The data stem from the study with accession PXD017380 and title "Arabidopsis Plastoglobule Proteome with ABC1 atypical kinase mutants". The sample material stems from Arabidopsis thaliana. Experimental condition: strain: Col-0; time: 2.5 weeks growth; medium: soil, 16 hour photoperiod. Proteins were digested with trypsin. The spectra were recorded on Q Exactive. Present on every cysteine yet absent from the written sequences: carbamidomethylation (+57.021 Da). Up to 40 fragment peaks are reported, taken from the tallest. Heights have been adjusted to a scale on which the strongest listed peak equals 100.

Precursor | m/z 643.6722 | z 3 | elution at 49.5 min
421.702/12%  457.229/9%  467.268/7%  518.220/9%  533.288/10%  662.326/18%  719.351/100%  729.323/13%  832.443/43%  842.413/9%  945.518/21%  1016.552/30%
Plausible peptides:
  MSDIAPNLAALIGEMVGAR 99%
Modifications: none | Formula: C82H141N23O26S2 | Calculated monoisotopic mass: 1927.9860 Da | Intensity explained: 90% | Bond coverage: 9 of 18 | Observed mass: 1927.995 Da
Marked peaks: 518.220 b5 | 533.288 y5 | 662.326 y6 | 719.351 y7 | 729.323 b7 | 832.443 y8 | 842.413 b8 | 945.518 y9 | 1016.552 y10